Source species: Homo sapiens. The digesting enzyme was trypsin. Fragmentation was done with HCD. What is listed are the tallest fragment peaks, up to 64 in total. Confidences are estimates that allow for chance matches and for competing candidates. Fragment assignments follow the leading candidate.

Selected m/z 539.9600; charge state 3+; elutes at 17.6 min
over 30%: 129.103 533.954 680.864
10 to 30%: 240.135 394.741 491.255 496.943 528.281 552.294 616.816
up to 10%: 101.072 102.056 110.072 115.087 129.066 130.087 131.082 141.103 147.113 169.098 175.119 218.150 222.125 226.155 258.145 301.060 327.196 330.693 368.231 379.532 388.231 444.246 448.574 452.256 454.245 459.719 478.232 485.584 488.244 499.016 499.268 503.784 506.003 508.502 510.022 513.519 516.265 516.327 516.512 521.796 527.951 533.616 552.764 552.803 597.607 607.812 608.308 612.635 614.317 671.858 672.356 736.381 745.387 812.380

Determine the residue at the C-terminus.
Lysine [K].

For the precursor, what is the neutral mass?
Multiplying (m/z − 1.00728) by 3 gives a neutral mass of 1616.858 Da.

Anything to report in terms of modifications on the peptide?
No modifications to list.

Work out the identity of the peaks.
147.11 y1 +K; 394.74 y6 2+; 452.26 y7 2+ +D; 552.29 y9 2+ +AE; 616.82 y10 2+ +E; 680.86 y11 2+ +K; 454.25 y11 3+; 496.94 y12 3+ +K; 258.15 b2 +EK; 671.86 b11 2+; 736.38 b12 2+ +E; 129.10 y1-H2O; 130.09 y1-NH3; 607.81 y10-H2O 2+; 608.31 y10-NH3 2+; 672.36 y11-NH3 2+; 240.14 b2-H2O; 368.23 b3-H2O; 812.38 b7-H2O; 102.06 a1; 533.95 parent-H2O 3+

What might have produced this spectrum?
EKKEAEDSLRREK
Confidence: 0.90
Also possible: none close